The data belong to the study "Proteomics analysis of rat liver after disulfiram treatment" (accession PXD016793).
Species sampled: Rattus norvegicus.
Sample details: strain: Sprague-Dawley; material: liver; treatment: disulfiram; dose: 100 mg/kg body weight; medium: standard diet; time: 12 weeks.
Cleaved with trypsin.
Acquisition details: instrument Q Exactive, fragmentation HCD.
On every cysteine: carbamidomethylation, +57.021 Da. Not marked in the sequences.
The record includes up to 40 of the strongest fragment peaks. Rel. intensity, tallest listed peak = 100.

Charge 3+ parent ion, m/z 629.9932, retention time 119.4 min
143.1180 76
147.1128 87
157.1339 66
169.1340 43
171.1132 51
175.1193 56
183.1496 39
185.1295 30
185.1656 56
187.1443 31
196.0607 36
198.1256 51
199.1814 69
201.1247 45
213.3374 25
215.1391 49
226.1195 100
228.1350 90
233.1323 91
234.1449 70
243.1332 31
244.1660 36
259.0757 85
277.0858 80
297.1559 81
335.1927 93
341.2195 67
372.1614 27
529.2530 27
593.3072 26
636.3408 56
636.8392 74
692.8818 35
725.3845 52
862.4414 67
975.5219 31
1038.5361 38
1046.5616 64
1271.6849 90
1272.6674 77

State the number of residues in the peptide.
17 residues.

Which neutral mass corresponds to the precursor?
By the relation M = (m/z − 1.00728) × 3, M is 1886.958 Da.

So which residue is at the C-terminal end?
That is lysine (K).

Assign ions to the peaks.
y1 (147.11), b3 (228.14), y2 (234.14), int PQA (297.16), y3 (335.19), y11(2+) (636.34), y11(2+) 13C (636.84), y12(2+) (692.88), y6 (725.38), y7 (862.44), y8 (975.52), y9 (1046.56), y11 (1271.68)

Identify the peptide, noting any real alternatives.
GGLEM[+15.9949]LPQALHNYLTSK
Match probability: 0.99

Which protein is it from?
Amine oxidase (Ppox, D3ZVN7), residues 242 to 258.

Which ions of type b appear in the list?
b3.

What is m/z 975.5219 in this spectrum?
Assignment for m/z 975.5219: y8, i.e. the last 8 residues (LHNYLTSK), charge 1+.